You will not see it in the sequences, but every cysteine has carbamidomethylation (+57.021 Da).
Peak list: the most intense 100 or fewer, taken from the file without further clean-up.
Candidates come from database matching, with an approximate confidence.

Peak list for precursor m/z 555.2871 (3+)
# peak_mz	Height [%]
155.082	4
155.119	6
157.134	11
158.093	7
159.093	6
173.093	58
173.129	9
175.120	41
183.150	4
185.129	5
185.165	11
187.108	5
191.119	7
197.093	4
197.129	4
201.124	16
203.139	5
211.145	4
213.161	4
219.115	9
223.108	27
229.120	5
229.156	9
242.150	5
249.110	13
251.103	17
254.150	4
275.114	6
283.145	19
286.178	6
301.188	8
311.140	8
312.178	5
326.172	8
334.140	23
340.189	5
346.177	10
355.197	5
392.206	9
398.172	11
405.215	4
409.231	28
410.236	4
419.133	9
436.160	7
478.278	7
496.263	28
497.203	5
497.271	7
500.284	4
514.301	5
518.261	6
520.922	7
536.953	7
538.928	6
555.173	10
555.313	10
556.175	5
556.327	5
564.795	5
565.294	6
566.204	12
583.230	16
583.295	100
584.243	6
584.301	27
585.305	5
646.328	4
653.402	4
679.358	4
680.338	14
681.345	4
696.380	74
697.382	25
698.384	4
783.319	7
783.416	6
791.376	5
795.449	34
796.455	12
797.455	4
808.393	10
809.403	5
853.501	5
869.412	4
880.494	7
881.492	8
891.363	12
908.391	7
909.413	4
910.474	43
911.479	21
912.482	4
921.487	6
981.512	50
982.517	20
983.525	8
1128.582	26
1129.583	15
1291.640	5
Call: TALSYFADVLSSPHR (99%)
PTMs: none
Molecular formula: C75H114N20O23
Error: +1.7 ppm
Explained intensity: 73%
From protein: NADPH--hemoprotein reductase (CHLRE_01g039350v5, A0A2K3E7B7)
Protein positions: 354-368
Organism: Chlamydomonas reinhardtii
Neutral mass: 1662.839 Da
Order taken from the database: T1-A2
Identified fragments: y5 583.295 | y6 696.380 | b2 173.093 | y9 981.512 | y8 910.474 | y1 175.120 | y7 795.449 | y3 409.231 | y4 496.263 | int SY-CO 223.108 | y5 isotope 584.301 | y10 1128.582 | y6 isotope 697.382 | int FAD 334.140 | y8 isotope 911.479 | y9 isotope 982.517 | y5-H2O 2+ 283.145 | int SY 251.103 | int LS 201.124 | y10 isotope 1129.583 | y7 isotope 796.455 | int VL-CO 185.165 | int SYF 398.172 | int AL-CO 157.134 | int FA 219.115 | int LS-CO 173.129 | y3-NH3 392.206 | int YF 311.140 | y9 2nd isotope 983.525 | y1-NH3 158.093 | y4 isotope 497.271 | int FA-CO 191.119 | y10 2+ isotope 565.294 | b3 286.178 | b5-H2O 518.261 | int AL 185.129 | int YFAD 497.203 | y10 2+ 564.795 | y2 312.178 | y5 2nd isotope 585.305 | b4-H2O 355.197 | y11 1291.640 | b8 869.412 | y6-NH3 679.358 | y7 2nd isotope 797.455 | b2-H2O 155.082 | y3 isotope 410.236 | int VL 213.161 | y8 2nd isotope 912.482 | y11 2+ 646.328 | y6 2nd isotope 698.384

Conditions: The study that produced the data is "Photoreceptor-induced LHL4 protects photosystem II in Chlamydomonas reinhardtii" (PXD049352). The sample was sourced from Chlamydomonas reinhardtii. Mildly lysed cells crosslinked with DMTMM, thylakoids purified and separated by BN-PAGE; LHL4 bands excised, re-crosslinked, in-gel digested; 180 min LC gradient, Orbitrap Exploris 480, stepped HCD, charge 3-8. Proteolytic enzyme: trypsin. The instrument in this experiment was Orbitrap Exploris 480.